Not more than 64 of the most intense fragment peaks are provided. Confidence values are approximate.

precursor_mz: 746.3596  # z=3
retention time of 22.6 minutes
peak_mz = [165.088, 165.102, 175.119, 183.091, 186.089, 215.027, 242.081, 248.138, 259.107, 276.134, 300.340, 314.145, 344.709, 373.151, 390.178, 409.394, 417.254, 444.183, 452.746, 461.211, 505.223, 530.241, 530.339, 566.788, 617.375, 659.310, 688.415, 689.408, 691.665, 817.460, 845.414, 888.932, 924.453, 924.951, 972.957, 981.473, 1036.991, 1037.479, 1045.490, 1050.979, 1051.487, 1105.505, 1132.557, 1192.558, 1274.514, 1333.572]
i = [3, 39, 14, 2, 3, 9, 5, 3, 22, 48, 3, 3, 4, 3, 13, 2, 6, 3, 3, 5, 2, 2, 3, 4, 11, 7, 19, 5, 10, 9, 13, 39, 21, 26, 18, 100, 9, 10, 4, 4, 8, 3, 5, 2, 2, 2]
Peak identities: {"y1 +R": 175.119, "y3 +KN": 417.254, "y4 +L": 530.339, "y5 +S": 617.375, "y6 +A": 688.415, "y6++": 344.709, "y7 +E": 817.460, "y8++ +S": 452.746, "y11 +GGN": 1132.557, "y11++": 566.788, "y16++": 845.414, "y17++ +S": 888.932, "y18++ +A": 924.453, "y19++ +N": 981.473, "y20++ +Q": 1045.490, "b2 +FQ": 276.134, "b3 +N": 390.178, "b4 +A": 461.211, "b10": 1105.505, "b13 +GGN": 1333.572, "y19-NH3++": 972.957, "y20-NH3++": 1036.991, "b2-NH3": 259.107, "b3-NH3": 373.151, "b4-NH3": 444.183, "b5-H2O": 530.241, "a2": 248.138, "int. NA": 186.089, "int. QNA": 314.145, "y18++ isotope": 924.951}
Ranking: {"FQNASASRNEGGNSEASLKNR": "99%"}
Modified residues: none
Molecular formula: C89H145N33O35
Calculated mass: 2236.0581 Da
Error: -0.5 ppm
Bond coverage: 13 of 20
From protein: MAX gene-associated protein (Mga, A2AWL7)
Residues: 796-816
Taxon: Mus musculus
Precursor neutral mass: 2236.057 Da

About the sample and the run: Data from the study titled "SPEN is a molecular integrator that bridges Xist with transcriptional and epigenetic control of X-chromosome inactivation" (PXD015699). Organism(s): Mus musculus. Recorded for this sample: material: nuclear extract; extract: GFP-trap immunoprecipitate. Digestion of the proteins employed trypsin. Mass spectrometer Q Exactive HF-X, fragmentation HCD.